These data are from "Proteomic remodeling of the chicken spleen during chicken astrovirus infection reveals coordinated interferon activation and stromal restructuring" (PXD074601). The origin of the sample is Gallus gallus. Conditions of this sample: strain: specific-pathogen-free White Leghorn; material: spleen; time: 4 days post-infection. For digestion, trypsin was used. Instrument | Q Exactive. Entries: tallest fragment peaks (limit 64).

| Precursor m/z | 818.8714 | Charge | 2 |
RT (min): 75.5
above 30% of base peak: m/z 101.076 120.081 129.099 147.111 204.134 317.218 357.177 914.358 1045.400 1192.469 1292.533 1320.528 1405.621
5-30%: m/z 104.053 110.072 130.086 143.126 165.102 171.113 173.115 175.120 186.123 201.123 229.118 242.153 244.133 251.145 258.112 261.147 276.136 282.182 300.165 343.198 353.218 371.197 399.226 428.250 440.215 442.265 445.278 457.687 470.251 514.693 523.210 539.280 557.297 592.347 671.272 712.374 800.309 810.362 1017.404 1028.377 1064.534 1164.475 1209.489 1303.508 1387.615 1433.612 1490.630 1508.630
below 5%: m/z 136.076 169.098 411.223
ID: (pyro)-QSSNRDENMFQIGK, confident, 99%
Mods: cyclisation to pyroglutamate on the N-terminus
Backbone bonds with an ion: 8 of 13
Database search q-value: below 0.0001
Precursor neutral mass: 1635.728 Da
Ions assigned:
m/z 147.111: y1
m/z 204.134: y2
m/z 317.218: y3
m/z 445.278: y4
m/z 592.347: y5
m/z 671.272: b6
m/z 800.309: b7
m/z 914.358: b8
m/z 457.687: b8^2
m/z 1045.400: b9
m/z 523.210: b9^2
m/z 1192.469: b10
m/z 1320.528: b11
m/z 1433.612: b12
m/z 1490.630: b13
m/z 130.086: y1-NH3
m/z 186.123: y2-H2O
m/z 428.250: y4-NH3
m/z 1028.377: b9-NH3
m/z 514.693: b9-NH3^2
m/z 1303.508: b11-NH3
m/z 258.112: a3
m/z 1017.404: a9
m/z 1164.475: a10
m/z 1292.533: a11
m/z 1405.621: a12
m/z 810.362: parent-NH3^2
m/z 171.113: IG internal
m/z 276.136: FQ internal
m/z 104.053: Imm-M
m/z 120.081: Imm-F